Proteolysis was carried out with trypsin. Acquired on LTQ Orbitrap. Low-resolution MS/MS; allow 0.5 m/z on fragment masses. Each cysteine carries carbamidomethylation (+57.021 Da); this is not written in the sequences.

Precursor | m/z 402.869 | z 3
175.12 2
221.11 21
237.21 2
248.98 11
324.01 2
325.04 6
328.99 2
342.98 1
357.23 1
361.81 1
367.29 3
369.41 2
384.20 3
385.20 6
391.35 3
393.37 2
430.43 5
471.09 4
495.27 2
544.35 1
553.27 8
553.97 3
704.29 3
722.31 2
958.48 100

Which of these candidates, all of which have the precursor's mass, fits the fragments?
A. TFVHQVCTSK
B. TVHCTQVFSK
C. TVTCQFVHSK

Answer: A (TFVHQVCTSK).

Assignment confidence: near certain
Assignments:
m/z 221.11: a2
m/z 248.98: b2
m/z 430.43: y7++
m/z 495.27: y4
m/z 553.27: y9++
m/z 704.29: y6-H2O
m/z 722.31: y6
m/z 958.48: y8